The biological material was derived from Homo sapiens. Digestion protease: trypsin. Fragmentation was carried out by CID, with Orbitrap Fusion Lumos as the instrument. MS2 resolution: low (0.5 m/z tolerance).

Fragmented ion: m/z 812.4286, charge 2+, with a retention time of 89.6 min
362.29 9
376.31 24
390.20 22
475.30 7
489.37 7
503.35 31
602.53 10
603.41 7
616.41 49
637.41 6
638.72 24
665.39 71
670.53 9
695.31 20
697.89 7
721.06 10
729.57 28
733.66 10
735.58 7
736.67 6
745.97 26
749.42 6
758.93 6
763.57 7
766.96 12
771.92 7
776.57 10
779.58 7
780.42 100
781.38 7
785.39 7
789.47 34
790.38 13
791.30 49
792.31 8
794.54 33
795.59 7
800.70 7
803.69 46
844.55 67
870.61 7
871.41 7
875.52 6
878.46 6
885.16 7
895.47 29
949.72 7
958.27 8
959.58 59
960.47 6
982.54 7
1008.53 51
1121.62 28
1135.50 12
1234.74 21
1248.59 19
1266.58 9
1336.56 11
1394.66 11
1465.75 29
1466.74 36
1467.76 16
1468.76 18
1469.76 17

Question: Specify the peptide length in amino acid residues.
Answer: 9 residues in total.

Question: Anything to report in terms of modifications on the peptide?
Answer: Yes - a TMT 6/10/11-plex tag on the N-terminus, carbamidomethylation on C1, carbamidomethylation on C7 and a TMT 6/10/11-plex tag on K9.

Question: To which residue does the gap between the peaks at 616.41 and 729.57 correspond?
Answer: It works out to 113.16, which fits leucine or isoleucine (L/I) (residue mass 113.08).

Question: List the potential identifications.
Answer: [TMT6plex]-C[Carbamidomethyl]LILDDC[Carbamidomethyl]EK[TMT6plex] - 99%

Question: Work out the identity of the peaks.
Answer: 376.31 (y1); 665.39 (y3); 780.42 (y4); 895.47 (y5); 1008.53 (y6); 1121.62 (y7); 1234.74 (y8); 390.20 (b1); 503.35 (b2); 616.41 (b3); 729.57 (b4); 844.55 (b5); 959.58 (b6); 1248.59 (b8); 878.46 (y5-17); 362.29 (a1); 475.30 (a2); 803.69 (precursor-18^2); 781.38 (y4+i); 960.47 (b6+i)

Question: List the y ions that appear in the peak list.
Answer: y1, y3, y4, y5, y6, y7 and y8.

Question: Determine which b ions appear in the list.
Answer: b1, b2, b3, b4, b5, b6 and b8.